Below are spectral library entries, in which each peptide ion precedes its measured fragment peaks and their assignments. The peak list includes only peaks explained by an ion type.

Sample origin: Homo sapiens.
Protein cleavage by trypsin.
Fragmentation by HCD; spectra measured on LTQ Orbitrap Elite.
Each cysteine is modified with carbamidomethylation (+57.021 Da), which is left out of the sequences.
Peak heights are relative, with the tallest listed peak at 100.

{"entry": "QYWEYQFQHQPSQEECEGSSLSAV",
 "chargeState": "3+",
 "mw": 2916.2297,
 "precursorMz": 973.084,
 "data": [[120.081, 17.71, "F immonium"], [131.081, 72.41, "int SA-CO"], [133.043, 37.43, "C(cam) immonium"], [136.075, 26.12, "Y immonium"], [159.076, 88.18, "int SA"], [159.091, 100.00, "W immonium"], [173.128, 38.40, "int SL-CO"], [183.112, 19.96, "int SL-H2O"], [189.123, 87.50, "y2"], [201.123, 22.77, "int SL"], [258.107, 13.10, "int QE"], [264.134, 84.28, "a2"], [266.124, 12.52, "int QH"], [272.070, 16.24, "int EC-H2O"], [276.156, 37.87, "y3"], [290.080, 39.99, "int EC"], [292.129, 73.44, "b2"], [316.129, 40.75, "int WE"], [347.101, 37.87, "int CEG"], [419.120, 11.97, "int EEC"], [461.183, 64.01, "b3-NH3"], [478.210, 39.14, "b3"], [479.194, 26.90, "int YWE"], [541.250, 16.77, "int QFQH"], [571.232, 17.10, "int PSQEE"], [589.239, 26.20, "b4-H2O"], [590.225, 83.84, "b4-NH3"], [607.254, 32.01, "b4"], [719.813, 11.90, "b10²⁺"], [752.301, 13.20, "b5-H2O"], [753.287, 25.59, "b5-NH3"], [770.312, 17.91, "b5"], [867.376, 25.22, "b13-NH3²⁺"], [875.882, 12.18, "b13²⁺"], [876.380, 18.41, "b13²⁺ isotope"], [880.362, 12.42, "b6-H2O"], [898.371, 16.52, "b6"], [931.400, 12.78, "b14-H2O²⁺"], [931.891, 29.66, "b14-NH3²⁺"], [940.400, 24.29, "b14²⁺"], [995.916, 26.05, "b15-H2O²⁺"], [996.412, 44.90, "b15-NH3²⁺"], [1004.926, 25.10, "b15²⁺"], [1028.413, 17.55, "b7-NH3"], [1075.933, 16.88, "b16-H2O²⁺"], [1140.950, 14.47, "b17-NH3²⁺"], [1147.485, 18.74, "y20-NH3²⁺"], [1155.494, 15.06, "b8-H2O"], [1168.968, 12.77, "b18-H2O²⁺"], [1212.980, 13.05, "b19-NH3²⁺"], [1293.521, 17.99, "b9-NH3"], [1310.557, 23.49, "b9"], [1420.604, 22.95, "b10-H2O"], [1421.586, 41.80, "b10-NH3"], [1438.613, 27.61, "b10"], [1605.661, 13.34, "b12-NH3"]]}
Posterior probability: 0.99

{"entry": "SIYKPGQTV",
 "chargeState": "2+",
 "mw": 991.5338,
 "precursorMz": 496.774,
 "data": [[136.075, 9.94, "Y immonium"], [173.128, 100.00, "a2"], [201.123, 13.11, "b2"], [219.134, 7.65, "y2"], [283.140, 11.34, "int PGQ"], [292.166, 4.73, "int YK"], [329.181, 1.24, "y3-H2O"], [364.186, 1.23, "b3"], [384.188, 6.69, "int PGQT"], [411.235, 1.77, "int KPGQ"], [483.255, 7.84, "y5-H2O"], [484.240, 7.49, "y5-NH3"], [501.266, 42.29, "y5"], [611.351, 1.46, "y6-H2O"], [629.361, 8.37, "y6"], [774.416, 5.78, "b7"], [792.424, 21.97, "y7"]]}
Posterior probability: 0.95

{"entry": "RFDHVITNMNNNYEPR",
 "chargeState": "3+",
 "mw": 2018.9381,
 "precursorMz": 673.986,
 "data": [[136.076, 3.76, "Y immonium"], [158.092, 2.25, "y1-NH3"], [175.119, 10.88, "y1"], [198.085, 1.89, "int TN-H2O"], [215.138, 4.61, "int IT"], [216.098, 6.61, "int TN"], [229.094, 3.21, "int NN"], [246.089, 2.79, "int NM"], [255.144, 8.42, "y2-NH3"], [272.172, 55.08, "y2"], [278.635, 36.99, "b4²⁺"], [328.169, 38.11, "b5²⁺"], [329.181, 3.66, "int ITN"], [347.139, 2.60, "int TNM"], [383.201, 1.89, "y3-H2O"], [384.711, 19.69, "b6²⁺"], [401.211, 7.85, "y3"], [419.203, 27.20, "b3"], [426.230, 29.39, "b7-H2O²⁺"], [435.235, 9.99, "b7²⁺"], [483.252, 9.27, "b8-H2O²⁺"], [483.748, 10.88, "b8-NH3²⁺"], [492.255, 15.72, "b8²⁺"], [528.266, 2.30, "a4"], [538.254, 3.24, "b4-H2O"], [539.234, 2.99, "b4-NH3"], [556.261, 100.00, "b4"], [564.277, 15.17, "y4"], [614.803, 2.56, "b10²⁺"], [627.336, 15.71, "a5"], [638.304, 2.24, "b5-NH3"], [655.330, 52.54, "b5"], [661.298, 4.32, "y5-NH3"], [678.316, 14.06, "y5"], [740.424, 6.24, "a6"], [768.409, 16.69, "b6"], [775.340, 2.75, "y6-NH3"], [792.363, 19.42, "y6"], [851.455, 3.93, "b7-H2O"], [869.458, 5.04, "b7"], [889.374, 14.25, "y7-NH3"], [906.401, 34.16, "y7"], [966.475, 2.39, "b8-NH3"], [983.503, 15.11, "b8"], [1020.428, 5.36, "y8-NH3"], [1037.448, 14.55, "y8"], [1134.468, 5.49, "y9-NH3"], [1151.494, 19.23, "y9"], [1235.508, 12.23, "y10-NH3"], [1252.536, 26.44, "y10"], [1348.597, 2.82, "y11-NH3"], [1365.627, 6.32, "y11"]]}
Posterior probability: 0.99

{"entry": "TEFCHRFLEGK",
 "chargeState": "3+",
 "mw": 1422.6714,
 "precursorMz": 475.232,
 "data": [[120.081, 47.49, "F immonium"], [129.102, 66.11, "y1-H2O"], [130.086, 27.98, "y1-NH3"], [133.043, 11.29, "C(cam) immonium"], [147.113, 26.78, "y1"], [186.123, 11.73, "y2-H2O"], [187.108, 5.94, "y2-NH3"], [203.103, 100.00, "a2"], [204.134, 64.40, "y2"], [213.087, 8.82, "b2-H2O"], [231.097, 38.40, "b2"], [315.167, 17.68, "y3-H2O"], [333.175, 8.45, "y3"], [398.536, 6.06, "y9³⁺"], [443.747, 23.68, "y7²⁺"], [514.758, 7.20, "y8-H2O²⁺"], [515.248, 5.80, "y8-NH3²⁺"], [523.764, 37.35, "y8²⁺"], [588.290, 5.61, "y9-H2O²⁺"], [588.776, 12.88, "y9-NH3²⁺"], [593.325, 6.35, "y5"], [597.297, 92.77, "y9²⁺"], [601.263, 11.60, "int FCHR"], [652.813, 18.84, "y10-H2O²⁺"], [661.816, 24.52, "y10²⁺"], [749.425, 11.85, "y6"], [869.468, 6.50, "y7-NH3"], [886.487, 33.18, "y7"], [1046.515, 12.04, "y8"]]}
Posterior probability: 0.99

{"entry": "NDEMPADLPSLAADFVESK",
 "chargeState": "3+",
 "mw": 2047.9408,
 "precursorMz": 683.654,
 "data": [[120.081, 31.88, "F immonium"], [129.102, 24.73, "y1-H2O"], [130.086, 7.80, "y1-NH3"], [147.112, 18.62, "y1"], [202.081, 12.13, "a2"], [230.077, 69.14, "b2"], [234.144, 35.21, "y2"], [280.164, 15.19, "int LPS-H2O"], [284.123, 98.54, "int PAD"], [298.175, 15.00, "int LPS"], [334.141, 9.23, "int ADF"], [342.090, 11.20, "b3-NH3"], [345.174, 16.87, "y3-H2O"], [359.119, 100.00, "b3"], [363.185, 28.22, "y3"], [369.211, 37.77, "int PSLA"], [397.205, 27.17, "int PADL"], [415.162, 14.27, "int MPAD"], [462.248, 15.69, "y4"], [490.157, 26.27, "b4"], [555.276, 8.38, "int PSLAAD"], [582.295, 21.01, "y11²⁺"], [609.330, 32.20, "y5"], [724.353, 21.83, "y6"], [773.272, 15.67, "b7"], [795.392, 59.86, "y7"], [866.427, 65.23, "y8"], [886.363, 18.21, "b8"], [979.509, 19.81, "y9"], [1066.544, 25.44, "y10"], [1163.603, 48.63, "y11"]]}
Posterior probability: 0.99